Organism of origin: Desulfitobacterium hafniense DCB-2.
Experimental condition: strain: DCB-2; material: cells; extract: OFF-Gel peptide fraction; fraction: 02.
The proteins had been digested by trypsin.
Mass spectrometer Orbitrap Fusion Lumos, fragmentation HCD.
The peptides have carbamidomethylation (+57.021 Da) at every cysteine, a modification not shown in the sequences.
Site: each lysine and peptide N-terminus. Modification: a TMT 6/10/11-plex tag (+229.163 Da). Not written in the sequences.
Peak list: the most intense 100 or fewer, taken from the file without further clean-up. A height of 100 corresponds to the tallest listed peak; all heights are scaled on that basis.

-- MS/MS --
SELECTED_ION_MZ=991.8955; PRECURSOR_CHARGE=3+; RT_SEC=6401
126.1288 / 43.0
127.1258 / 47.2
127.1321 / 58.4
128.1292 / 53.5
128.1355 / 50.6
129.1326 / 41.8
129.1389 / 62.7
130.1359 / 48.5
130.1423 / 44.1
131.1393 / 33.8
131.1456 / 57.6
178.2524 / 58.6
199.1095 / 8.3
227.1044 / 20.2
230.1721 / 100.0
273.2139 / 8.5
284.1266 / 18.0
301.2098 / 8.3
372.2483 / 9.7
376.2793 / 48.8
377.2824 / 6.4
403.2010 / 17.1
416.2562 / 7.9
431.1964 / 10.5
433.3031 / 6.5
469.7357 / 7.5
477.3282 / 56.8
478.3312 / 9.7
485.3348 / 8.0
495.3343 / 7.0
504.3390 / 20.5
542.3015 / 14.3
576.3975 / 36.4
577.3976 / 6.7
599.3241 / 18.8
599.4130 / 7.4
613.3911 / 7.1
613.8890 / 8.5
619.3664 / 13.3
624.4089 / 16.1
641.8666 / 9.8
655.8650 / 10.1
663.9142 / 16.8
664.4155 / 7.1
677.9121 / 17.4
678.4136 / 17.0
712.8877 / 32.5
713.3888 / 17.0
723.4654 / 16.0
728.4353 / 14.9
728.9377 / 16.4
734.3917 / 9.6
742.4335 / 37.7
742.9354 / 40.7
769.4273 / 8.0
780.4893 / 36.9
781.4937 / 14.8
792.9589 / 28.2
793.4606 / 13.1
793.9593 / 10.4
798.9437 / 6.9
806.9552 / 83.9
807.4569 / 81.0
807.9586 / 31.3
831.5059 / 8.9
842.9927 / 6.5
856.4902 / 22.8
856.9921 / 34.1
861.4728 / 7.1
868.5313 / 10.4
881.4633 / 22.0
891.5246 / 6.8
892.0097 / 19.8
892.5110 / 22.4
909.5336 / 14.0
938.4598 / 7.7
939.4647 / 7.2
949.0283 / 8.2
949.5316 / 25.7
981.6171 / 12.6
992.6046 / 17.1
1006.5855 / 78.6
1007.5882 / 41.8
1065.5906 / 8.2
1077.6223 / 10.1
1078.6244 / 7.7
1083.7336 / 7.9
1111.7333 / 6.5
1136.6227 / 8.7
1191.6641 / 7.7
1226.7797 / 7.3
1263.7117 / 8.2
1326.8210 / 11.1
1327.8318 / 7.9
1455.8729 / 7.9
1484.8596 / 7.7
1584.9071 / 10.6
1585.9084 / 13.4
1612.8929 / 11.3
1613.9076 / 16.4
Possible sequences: {"AAIRPFLLNEEEVANAPEGFVTK": 0.99}
Share of listed intensity explained: 75%
Bond coverage: 18 of 22
Source protein: Pyruvate:ferredoxin oxidoreductase (Dhaf_0054, B8FY18)
Protein positions: 704-726
Measured neutral mass: 2972.665 Da
Specificity: one end was not made by the enzyme
Residues the ladder does not order: R4-L8
Marked peaks: 230.1721 intact tag, 806.9552 b12 2+, 807.4569 b12 2+ M+1, 1006.5855 y7, 129.1389 tag reporter, 127.1321 tag reporter, 131.1456 tag reporter, 477.3282 y2, 128.1292 tag reporter, 128.1355 tag reporter, 376.2793 y1, 130.1359 tag reporter, 127.1258 tag reporter, 130.1423 tag reporter, 126.1288 tag reporter, 129.1326 tag reporter, 1007.5882 y7 M+1, 742.9354 b11 2+ M+1, 742.4335 b11 2+, 780.4893 y5, 576.3975 y3, 856.9921 b13 2+ M+1, 131.1393 tag reporter, 807.9586 b12 2+ M+2, 856.4902 b13 2+, 892.5110 b14 2+ M+1, 227.1044 int(PE), 892.0097 b14 2+, 284.1266 int(PEG), 677.9121 b10 2+, 678.4136 b10 2+ M+1, 1613.9076 b12 M+1, 624.4089 b4-NH3, 723.4654 y4, 781.4937 y5 M+1, 909.5336 y6, 1585.9084 a12 M+1, 981.6171 b7-NH3, 1612.8929 b12, 1584.9071 a12, 431.1964 int(PEGF), 868.5313 b6-NH3, 1077.6223 y8, 478.3312 y2 M+1, 372.2483 b2, 273.2139 a1, 613.8890 b9 2+ M+1, 301.2098 b1, 199.1095 int(PE-CO), 949.0283 b15 2+, 485.3348 b3, 1083.7336 a8, 1191.6641 y9, 1078.6244 y8 M+1, 613.3911 b9 2+, 891.5246 y6-H2O, 577.3976 y3 M+1, 1111.7333 b8, 377.2824 y1 M+1